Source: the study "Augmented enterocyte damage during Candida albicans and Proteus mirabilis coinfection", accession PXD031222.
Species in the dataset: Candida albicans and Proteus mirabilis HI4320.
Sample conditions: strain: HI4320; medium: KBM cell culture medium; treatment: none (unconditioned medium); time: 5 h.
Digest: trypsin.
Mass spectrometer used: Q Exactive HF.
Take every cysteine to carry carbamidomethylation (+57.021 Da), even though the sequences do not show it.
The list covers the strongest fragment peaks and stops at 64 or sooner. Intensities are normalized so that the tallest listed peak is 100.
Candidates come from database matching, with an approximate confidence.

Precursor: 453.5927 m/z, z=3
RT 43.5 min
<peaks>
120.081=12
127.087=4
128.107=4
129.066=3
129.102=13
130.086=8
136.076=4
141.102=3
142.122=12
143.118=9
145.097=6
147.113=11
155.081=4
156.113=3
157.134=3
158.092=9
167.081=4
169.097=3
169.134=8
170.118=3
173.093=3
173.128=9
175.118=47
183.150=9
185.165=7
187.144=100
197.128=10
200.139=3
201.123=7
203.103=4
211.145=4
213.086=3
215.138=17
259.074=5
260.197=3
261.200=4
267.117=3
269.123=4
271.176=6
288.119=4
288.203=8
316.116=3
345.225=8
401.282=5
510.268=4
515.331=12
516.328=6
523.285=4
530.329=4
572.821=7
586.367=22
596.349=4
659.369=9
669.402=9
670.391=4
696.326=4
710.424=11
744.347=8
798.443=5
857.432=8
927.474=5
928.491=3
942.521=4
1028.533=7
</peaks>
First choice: TIVTEREELLR
Confidence: very strong, 99%
Modified residues: none | Theoretical neutral mass: 1357.7565 Da | Precursor mass error: -0.2 ppm | Intensity explained: 47% | Backbone bonds with an ion: 7 of 10 | Measured neutral mass: 1357.756 Da | Order not fixed by the main ion series: T1-I2, T4-R6
Matched peaks: a_2+ at 187.14, y_1+ at 175.12, b_2+ at 215.14, b_2-H2O+ at 197.13, internal VT-CO at 173.13, y_1-NH3+ at 158.09, y_5+ at 659.37, y_2+ at 288.20, internal VT at 201.12, y_8-NH3+ at 1028.53, y_9++ at 572.82, y_2-NH3+ at 271.18, y_3+ at 401.28, y_6-NH3+ at 798.44, y_8++ at 523.29, y_4+ at 530.33